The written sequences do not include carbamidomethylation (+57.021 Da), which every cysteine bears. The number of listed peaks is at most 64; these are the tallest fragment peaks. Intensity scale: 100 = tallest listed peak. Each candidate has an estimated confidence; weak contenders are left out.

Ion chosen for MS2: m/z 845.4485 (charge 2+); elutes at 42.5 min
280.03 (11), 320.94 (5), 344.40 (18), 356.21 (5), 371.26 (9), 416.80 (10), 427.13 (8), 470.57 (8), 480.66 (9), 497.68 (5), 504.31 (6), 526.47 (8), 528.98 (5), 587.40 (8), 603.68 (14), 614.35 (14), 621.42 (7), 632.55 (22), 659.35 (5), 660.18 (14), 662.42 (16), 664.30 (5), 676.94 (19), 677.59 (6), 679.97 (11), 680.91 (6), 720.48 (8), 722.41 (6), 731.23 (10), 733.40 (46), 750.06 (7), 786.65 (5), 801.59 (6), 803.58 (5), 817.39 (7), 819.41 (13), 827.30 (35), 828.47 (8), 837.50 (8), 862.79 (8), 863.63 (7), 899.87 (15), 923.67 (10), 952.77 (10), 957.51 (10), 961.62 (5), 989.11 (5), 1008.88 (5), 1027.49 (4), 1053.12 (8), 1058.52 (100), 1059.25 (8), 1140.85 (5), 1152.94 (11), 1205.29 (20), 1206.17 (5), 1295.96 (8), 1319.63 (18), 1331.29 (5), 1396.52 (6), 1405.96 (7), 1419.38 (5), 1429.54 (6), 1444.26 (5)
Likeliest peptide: TAVVNFPVEPDNLFK
Estimated confidence: 99%
Runners-up: none found
Modified residues: none
Elemental formula: C79H120N18O23
Explained intensity: 30%
Bonds covered: 5 of 14
Ion assignments:
mz,ion
1058.52,y9
733.40,y6
1319.63,y11
614.35,b6-H2O
957.51,b9
371.26,b4
828.47,b8
504.31,y4-NH3
961.62,y8

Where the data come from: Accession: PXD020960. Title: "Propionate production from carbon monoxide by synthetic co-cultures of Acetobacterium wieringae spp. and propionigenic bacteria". The study's record names Acetobacterium wieringae and Anaerotignum neopropionicum DSM 3847. Sample details: strain: Acetobacterium wieringae strain JM + Anaerotignum neopropionicum DSM 3847; material: cell pellet; treatment: carbon monoxide with 20 mM acetate; medium: basal medium with 1 mM formate, 0.1 g/L yeast extract, 20 mM acetate, CO/N2/CO2 (50:30:20) headspace; time: day 4; extract: SDS lysate, in-gel trypsin digest; fraction: gel slice 1. Proteins were cut into peptides with trypsin. Fragment spectra were generated by CID and measured on LTQ Orbitrap. Expect fragment mass errors of up to 0.5 m/z.